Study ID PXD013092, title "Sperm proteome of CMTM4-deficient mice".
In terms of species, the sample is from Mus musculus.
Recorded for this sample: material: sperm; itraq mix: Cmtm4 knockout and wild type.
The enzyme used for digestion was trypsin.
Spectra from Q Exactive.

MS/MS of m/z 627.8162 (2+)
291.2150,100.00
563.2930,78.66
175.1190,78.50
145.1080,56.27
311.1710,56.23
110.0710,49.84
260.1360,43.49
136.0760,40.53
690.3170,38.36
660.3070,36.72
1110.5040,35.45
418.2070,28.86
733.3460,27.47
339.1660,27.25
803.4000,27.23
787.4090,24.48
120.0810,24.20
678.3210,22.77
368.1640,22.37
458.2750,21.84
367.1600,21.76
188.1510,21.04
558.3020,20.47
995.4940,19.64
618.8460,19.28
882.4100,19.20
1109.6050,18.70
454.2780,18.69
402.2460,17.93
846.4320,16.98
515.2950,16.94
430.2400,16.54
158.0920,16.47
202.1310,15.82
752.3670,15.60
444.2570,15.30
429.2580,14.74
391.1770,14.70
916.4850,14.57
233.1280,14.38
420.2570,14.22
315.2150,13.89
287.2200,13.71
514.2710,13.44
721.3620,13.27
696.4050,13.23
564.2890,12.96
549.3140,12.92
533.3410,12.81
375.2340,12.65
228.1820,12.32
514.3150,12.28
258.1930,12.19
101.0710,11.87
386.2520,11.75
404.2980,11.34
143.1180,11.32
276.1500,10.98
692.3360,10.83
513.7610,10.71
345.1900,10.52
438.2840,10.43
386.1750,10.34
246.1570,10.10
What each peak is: {"175.1190": "y1", "563.2930": "y5", "678.3210": "y6", "882.4100": "y8", "995.4940": "y9", "260.1360": "b1", "430.2400": "b3", "692.3360": "b5", "158.0920": "y1-NH3", "418.2070": "y3-NH3", "402.2460": "a3", "120.0810": "imm F", "136.0760": "imm Y", "145.1080": "intact tag"}
Interpretation: [iTRAQ4plex]-DLGFN[Deamidated]GAPYR
Match probability: 99%
Other possibilities: n/a
Formula: C54[13C]3H83N14[15N]O17; Monoisotopic mass: 1253.6162 Da; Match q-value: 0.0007; Neutral mass: 1253.618 Da